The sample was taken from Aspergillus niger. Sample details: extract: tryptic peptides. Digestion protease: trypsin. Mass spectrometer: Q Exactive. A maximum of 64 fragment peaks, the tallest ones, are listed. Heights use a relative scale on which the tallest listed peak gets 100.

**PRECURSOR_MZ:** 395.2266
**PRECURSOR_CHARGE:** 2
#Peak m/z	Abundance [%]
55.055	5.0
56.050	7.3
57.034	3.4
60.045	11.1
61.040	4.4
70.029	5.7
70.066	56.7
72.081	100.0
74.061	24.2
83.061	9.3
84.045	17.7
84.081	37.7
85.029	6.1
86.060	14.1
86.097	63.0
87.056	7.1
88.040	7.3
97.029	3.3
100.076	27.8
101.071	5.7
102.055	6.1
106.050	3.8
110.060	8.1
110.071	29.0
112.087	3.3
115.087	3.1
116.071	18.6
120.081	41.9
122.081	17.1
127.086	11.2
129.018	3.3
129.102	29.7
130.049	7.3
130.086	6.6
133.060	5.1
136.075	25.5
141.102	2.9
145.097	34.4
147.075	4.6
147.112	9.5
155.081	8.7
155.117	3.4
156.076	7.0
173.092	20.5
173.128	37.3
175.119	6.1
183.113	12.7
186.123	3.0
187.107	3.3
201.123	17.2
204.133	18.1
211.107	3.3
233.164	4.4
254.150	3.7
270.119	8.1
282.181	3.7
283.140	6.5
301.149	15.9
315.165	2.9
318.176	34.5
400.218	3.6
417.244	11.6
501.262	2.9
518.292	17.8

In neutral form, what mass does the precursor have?
That works out to 788.439 Da: (m/z − 1.00728) × 2.

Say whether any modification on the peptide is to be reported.
No modifications to list.

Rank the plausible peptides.
ATVTVNGK (99%)

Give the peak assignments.
147.112: y1; 204.133: y2; 318.176: y3; 417.244: y4; 518.292: y5; 173.092: b2; 129.102: y1-18; 130.086: y1-17; 186.123: y2-18; 187.107: y2-17; 301.149: y3-17; 400.218: y4-17; 501.262: y5-17; 155.081: b2-18; 254.150: b3-18; 145.097: a2; 315.165: int TVN; 72.081: imm V; 74.061: imm T; 84.081: imm K-17; 87.056: imm N